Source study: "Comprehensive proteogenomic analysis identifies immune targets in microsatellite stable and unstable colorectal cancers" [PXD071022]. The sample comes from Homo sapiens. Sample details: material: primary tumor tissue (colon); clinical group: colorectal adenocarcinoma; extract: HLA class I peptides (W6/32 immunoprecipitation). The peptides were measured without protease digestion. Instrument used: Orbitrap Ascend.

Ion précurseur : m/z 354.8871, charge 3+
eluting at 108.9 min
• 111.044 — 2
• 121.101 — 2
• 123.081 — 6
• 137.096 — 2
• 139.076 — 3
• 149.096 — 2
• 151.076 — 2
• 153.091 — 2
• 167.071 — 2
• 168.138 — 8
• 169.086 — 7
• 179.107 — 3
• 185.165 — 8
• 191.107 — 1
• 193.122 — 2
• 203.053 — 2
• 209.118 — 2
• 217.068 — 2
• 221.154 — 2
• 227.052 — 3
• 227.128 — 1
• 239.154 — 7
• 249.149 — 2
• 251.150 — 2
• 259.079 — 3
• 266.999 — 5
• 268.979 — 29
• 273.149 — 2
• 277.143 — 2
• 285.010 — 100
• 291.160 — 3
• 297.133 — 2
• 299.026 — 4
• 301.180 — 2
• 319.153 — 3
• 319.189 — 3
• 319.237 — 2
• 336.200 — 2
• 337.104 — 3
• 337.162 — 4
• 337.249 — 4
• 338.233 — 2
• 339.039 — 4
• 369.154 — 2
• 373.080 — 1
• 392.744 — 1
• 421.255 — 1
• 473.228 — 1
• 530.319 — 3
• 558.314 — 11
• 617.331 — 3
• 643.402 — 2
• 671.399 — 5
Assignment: IHLGHILFL (90%)
Modified residues: none | Monoisotopic mass: 1061.6386 Da | Matched intensity: 10% | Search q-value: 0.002 | Source protein: Hematopoietic cell signal transducer (HCST, Q9UBK5) | Neutral mass: 1061.639 Da | Residues the ladder does not order: I1-H2, L3-G4, F8-L9
Fragment assignments:
558.314 → b5
671.399 → b6
530.319 → a5
643.402 → a6
336.200 → b6++
251.150 → b2
392.744 → b7++
421.255 → b4